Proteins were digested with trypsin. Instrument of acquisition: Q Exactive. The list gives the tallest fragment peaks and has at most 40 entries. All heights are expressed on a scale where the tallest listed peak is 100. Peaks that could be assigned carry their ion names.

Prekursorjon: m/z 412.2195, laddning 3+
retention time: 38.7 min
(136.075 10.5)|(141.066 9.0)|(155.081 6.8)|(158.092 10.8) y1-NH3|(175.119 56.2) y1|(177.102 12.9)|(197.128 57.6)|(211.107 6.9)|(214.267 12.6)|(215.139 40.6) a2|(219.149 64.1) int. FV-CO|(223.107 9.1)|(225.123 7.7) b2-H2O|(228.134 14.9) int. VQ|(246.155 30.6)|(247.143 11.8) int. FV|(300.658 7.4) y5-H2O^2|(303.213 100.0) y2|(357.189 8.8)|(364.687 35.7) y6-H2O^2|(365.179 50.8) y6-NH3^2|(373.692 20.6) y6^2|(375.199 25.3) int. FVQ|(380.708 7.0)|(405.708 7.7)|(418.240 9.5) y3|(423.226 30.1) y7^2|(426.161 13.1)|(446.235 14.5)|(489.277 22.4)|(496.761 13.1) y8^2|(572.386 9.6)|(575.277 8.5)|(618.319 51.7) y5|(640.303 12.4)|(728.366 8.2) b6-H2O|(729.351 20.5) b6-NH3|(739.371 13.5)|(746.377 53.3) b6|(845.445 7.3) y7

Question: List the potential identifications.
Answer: ELFVQEADKR
Posterior probability: 0.99
Alternative assignments: none

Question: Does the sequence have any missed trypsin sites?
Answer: Cleavage was missed after K9, for a total of 1.

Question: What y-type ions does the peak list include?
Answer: y1, y2, y3, y5, y6, y7 and y8.